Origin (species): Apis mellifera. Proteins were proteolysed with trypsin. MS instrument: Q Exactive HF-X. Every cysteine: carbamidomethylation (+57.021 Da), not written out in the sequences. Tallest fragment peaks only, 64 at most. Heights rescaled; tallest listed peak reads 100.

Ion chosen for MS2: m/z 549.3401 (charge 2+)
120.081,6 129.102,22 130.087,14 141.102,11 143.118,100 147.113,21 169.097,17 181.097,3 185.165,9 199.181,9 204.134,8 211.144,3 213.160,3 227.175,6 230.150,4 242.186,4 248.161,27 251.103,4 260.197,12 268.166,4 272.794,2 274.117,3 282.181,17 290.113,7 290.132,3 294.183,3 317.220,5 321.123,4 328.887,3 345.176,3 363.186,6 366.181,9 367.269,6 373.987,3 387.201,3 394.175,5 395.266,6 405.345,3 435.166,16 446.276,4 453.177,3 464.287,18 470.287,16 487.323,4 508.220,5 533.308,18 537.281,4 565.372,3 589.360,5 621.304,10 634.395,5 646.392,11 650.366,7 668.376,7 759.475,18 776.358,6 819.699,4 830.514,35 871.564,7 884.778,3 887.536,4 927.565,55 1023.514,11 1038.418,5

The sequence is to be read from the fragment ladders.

The precursor ion at m/z 549.3401 carries charge 2+, so its neutral mass is 1096.666 Da.

In the y series, reading runs from the C-terminus and begins at water plus a proton (19.018):
y1 147.113: +128.095 = K
y2 260.197: +113.084 = L/I
y3 446.276: +186.079 = W
y4 533.308: +87.032 = S
y5 646.392: +113.084 = L/I
y6 759.475: +113.083 = L/I
y7 830.514: +71.039 = A
y8 927.565: +97.051 = P
Subtracting the last y ion from MH+: 170.11 = maybe A + V, or G + L/I; order not shown

The b ions, taken from the N-terminus, build up from a proton (1.007):
b ion 268.166: +267.159 = a gap (residues unknown)
b ion 565.372: +297.206 = a gap (residues unknown)

Putting the steps together: [170.11]PALLSWLK. This is not a full sequence. Each L may be isoleucine.

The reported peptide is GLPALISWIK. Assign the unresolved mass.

170.11 = GL (calculated 170.106)
Whole peptide: calculated 1096.664 Da, measured 1096.666.

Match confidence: 99%
Fragment matches:
mz,ion
129.102,y1-H2O+
130.087,y1-NH3+
141.102,int PA-CO
143.118,a2+
147.113,y1+
169.097,int PA
199.181,int LI-CO
211.144,int LP
227.175,int LI
242.186,y2-H2O+
260.197,y2+
268.166,b3+
274.117,int SW
282.181,int LPA
387.201,int ISW
395.266,int LPAL
446.276,y3+
464.287,y8++
533.308,y4+
565.372,b6+
634.395,b7-H2O+
646.392,y5+
668.376,int PALISW
759.475,y6+
830.514,y7+
927.565,y8+